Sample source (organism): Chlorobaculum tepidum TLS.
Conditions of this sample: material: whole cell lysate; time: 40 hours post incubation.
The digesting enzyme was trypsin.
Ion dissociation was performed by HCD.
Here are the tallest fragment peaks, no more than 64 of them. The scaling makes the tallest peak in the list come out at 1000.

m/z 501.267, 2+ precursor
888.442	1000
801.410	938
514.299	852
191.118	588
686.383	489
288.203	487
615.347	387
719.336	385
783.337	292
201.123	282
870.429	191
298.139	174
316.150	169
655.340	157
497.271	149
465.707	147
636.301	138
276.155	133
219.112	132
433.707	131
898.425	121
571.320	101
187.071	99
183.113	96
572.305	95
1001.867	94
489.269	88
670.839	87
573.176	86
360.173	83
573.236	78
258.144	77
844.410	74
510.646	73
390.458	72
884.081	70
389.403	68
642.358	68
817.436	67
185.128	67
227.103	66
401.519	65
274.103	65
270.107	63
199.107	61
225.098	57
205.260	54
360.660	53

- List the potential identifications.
  LSDATPELR (confident)

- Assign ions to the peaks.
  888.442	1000 [y8]
801.410	938 [y7]
514.299	852 [y4]
191.118	588 [?]
686.383	489 [y6]
288.203	487 [y2]
615.347	387 [y5]
719.336	385 [?]
783.337	292 [?]
201.123	282 [b2]
870.429	191 [y8-18]
298.139	174 [b3-18]
316.150	169 [b3]
655.340	157 [?]
497.271	149 [y4-17]
465.707	147 [?]
636.301	138 [?]
276.155	133 [?]
219.112	132 [?]
433.707	131 [?]
898.425	121 [?]
571.320	101 [?]
187.071	99 [internal DA]
183.113	96 [b2-18]
572.305	95 [?]
1001.867	94 [?]
489.269	88 [?]
670.839	87 [?]
573.176	86 [?]
360.173	83 [?]
573.236	78 [?]
258.144	77 [?]
844.410	74 [?]
510.646	73 [?]
390.458	72 [?]
884.081	70 [?]
389.403	68 [?]
642.358	68 [?]
817.436	67 [?]
185.128	67 [?]
227.103	66 [internal PE]
401.519	65 [?]
274.103	65 [internal SDA]
270.107	63 [?]
199.107	61 [internal TP]
225.098	57 [?]
205.260	54 [?]
360.660	53 [?]

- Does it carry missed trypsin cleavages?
  Count: 0.

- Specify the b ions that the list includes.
  b2 and b3.

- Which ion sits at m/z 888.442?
  That peak, m/z 888.442, is y8: the last 8 residues (SDATPELR), charge 1+.